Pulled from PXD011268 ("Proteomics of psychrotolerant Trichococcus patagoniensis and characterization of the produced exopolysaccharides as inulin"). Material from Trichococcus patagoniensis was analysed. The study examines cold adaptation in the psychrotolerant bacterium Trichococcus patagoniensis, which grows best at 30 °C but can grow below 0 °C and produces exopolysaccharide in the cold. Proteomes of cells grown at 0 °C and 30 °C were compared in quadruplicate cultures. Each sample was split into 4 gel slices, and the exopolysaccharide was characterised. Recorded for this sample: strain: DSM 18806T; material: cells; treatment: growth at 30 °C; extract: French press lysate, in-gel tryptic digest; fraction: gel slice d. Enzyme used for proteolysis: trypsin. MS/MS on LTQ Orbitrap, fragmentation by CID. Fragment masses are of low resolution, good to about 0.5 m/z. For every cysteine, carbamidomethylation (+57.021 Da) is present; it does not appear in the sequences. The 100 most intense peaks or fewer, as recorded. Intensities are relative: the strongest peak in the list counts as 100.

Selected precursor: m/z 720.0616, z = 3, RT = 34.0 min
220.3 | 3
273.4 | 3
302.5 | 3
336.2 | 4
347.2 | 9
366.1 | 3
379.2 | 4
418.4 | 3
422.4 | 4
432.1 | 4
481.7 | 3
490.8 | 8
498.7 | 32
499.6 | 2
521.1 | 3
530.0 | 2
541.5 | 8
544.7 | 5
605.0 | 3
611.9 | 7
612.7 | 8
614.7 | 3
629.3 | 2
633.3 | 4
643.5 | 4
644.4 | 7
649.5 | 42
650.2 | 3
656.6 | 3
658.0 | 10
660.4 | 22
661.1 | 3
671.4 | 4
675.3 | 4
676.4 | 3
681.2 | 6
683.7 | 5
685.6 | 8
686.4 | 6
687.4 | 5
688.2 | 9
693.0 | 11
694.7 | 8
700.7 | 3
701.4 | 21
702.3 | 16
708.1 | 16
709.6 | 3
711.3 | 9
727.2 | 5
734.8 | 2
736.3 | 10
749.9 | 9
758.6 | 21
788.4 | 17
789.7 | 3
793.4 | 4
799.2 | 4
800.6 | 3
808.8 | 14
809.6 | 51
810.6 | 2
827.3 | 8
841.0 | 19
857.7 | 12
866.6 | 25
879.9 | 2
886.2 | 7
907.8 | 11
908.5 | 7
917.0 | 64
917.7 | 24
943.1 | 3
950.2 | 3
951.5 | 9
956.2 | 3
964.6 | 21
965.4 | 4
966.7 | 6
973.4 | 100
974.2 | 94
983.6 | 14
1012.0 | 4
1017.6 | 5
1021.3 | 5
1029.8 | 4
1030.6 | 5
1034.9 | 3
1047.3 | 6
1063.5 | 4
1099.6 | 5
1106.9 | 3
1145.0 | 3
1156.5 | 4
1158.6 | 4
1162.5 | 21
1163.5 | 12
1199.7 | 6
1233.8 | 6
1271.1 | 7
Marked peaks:
347.2,y3 +ATR
660.4,y6 +SLL
788.4,y7 +Q
498.7,y9²⁺ +AH
708.1,y12²⁺ +FRD
758.6,y13²⁺ +T
808.8,y14²⁺ +T
866.6,y15²⁺ +D
917.0,y16²⁺ +T
973.4,y17²⁺ +L
649.5,y17³⁺
1162.5,b10
1233.8,b11 +A
685.6,b12²⁺ +H
793.4,b14²⁺ +QS
964.6,y17-H2O²⁺
841.0,b15-H2O²⁺
983.6,b18-H2O²⁺
1163.5,b10 iso1
Assignment: VLLTDTTFRDAHQSLLATR
Probability: 99%
Theoretical neutral mass: 2157.1542 Da
Share of listed intensity explained: 45%
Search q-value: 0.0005